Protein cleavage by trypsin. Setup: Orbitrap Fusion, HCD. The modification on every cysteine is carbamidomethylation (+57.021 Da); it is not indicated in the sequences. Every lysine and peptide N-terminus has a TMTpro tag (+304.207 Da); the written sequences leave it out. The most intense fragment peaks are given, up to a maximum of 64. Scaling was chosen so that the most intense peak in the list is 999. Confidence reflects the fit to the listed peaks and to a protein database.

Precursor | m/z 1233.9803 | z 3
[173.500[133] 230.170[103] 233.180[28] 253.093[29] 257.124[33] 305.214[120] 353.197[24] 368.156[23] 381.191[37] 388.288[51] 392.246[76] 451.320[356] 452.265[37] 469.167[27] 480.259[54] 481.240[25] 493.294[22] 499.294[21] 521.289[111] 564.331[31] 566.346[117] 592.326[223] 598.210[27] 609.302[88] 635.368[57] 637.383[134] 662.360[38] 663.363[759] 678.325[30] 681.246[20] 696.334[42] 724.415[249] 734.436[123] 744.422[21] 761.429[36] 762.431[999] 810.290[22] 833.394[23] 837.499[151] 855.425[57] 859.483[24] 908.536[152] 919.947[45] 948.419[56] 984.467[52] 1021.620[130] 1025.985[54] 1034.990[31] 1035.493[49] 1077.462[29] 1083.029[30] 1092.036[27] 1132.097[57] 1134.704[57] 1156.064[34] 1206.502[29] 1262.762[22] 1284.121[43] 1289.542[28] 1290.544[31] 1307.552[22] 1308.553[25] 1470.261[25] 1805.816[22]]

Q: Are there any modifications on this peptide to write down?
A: None.

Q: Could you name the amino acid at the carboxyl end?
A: Lysine, symbol K.

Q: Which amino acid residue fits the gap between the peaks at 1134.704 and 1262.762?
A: The gap equals 128.058 and corresponds to glutamine (Q), which has a residue mass of 128.059.

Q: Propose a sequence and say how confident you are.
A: {"SEAAVPPWVESHDEETIQQQILALSADK": "99%"}

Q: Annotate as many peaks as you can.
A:
int HD 253.093
int QQ 257.124
intact tag 305.214
int PPW 381.191
b1 392.246
y1 451.320
int ESHD 469.167
int VPPW 480.259
a2 493.294
b2 521.289
a3 564.331
y2 566.346
b3 592.326
int PPWVE 609.302
a4 635.368
y3 637.383
b4 663.363
int PPWVES 696.334
y4 724.415
a5 734.436
b5-H2O 744.422
b5 762.431
y5 837.499
b13(2+) 855.425
b6 859.483
y6 908.536
b14(2+) 919.947
b15(2+) 984.467
y7 1021.620
b16-H2O(2+) 1025.985
b16(2+) 1034.990
b16(2+) M+1 1035.493
y8 1134.704
y9 1262.762

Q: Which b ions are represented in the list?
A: b1, b2, b3, b4, b5, b6, b13, b14, b15 and b16.

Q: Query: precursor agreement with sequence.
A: Theoretical m/z = 1233.9836, thus error = -2.6 ppm.

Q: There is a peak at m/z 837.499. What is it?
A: The ion y5 gives the peak at m/z 837.499; it corresponds to the last 5 residues (LSADK), charge 1+.